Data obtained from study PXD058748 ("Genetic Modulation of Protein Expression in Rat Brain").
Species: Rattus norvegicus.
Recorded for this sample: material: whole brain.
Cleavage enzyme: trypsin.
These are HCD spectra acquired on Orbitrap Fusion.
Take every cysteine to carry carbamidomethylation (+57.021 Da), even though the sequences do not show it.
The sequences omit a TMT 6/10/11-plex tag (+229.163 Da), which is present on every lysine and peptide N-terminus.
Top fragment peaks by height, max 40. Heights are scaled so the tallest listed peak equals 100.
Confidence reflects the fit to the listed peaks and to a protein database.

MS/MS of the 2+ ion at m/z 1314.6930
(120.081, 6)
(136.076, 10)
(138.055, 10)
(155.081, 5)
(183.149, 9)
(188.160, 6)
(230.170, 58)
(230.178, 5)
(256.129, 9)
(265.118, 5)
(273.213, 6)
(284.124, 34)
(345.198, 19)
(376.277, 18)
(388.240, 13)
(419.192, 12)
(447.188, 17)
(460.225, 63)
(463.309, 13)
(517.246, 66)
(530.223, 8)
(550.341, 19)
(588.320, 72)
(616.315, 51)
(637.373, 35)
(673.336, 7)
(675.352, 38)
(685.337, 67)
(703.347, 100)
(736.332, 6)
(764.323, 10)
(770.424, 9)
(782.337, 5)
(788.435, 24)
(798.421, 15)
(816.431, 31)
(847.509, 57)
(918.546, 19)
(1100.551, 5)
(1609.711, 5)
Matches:
1. DDGVSIPGEYTSFLAPISSSK (prob. 0.99)
Modified residues: only the fixed ones | Theoretical neutral mass: 2627.3736 Da | Precursor mass error: -0.8 ppm | Backbone bonds with an ion: 12 of 20 | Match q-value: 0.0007 | Source protein: Protein arginine N-methyltransferase 5 (Prmt5, A6KGU5) | Position in protein: 459-479 | Species: Rattus norvegicus
Labelled peaks:
(120.081, 6) "immonium F"
(136.076, 10) "immonium Y"
(138.055, 10) "?"
(155.081, 5) "internal-PG"
(183.149, 9) "?"
(188.160, 6) "?"
(230.170, 58) "cleaved tag"
(230.178, 5) "?"
(256.129, 9) "?"
(265.118, 5) "internal-YT"
(273.213, 6) "?"
(284.124, 34) "internal-PGE"
(345.198, 19) "b1+"
(376.277, 18) "y1+"
(388.240, 13) "?"
(419.192, 12) "?"
(447.188, 17) "internal-PGEY"
(460.225, 63) "b2+"
(463.309, 13) "y2+"
(517.246, 66) "b3+"
(530.223, 8) "?"
(550.341, 19) "y3+"
(588.320, 72) "a4+"
(616.315, 51) "b4+"
(637.373, 35) "y4+"
(673.336, 7) "?"
(675.352, 38) "a5+"
(685.337, 67) "b5-H2O+"
(703.347, 100) "b5+"
(736.332, 6) "?"
(764.323, 10) "?"
(770.424, 9) "?"
(782.337, 5) "?"
(788.435, 24) "a6+"
(798.421, 15) "b6-H2O+"
(816.431, 31) "b6+"
(847.509, 57) "y6+"
(918.546, 19) "y7+"
(1100.551, 5) "?"
(1609.711, 5) "?"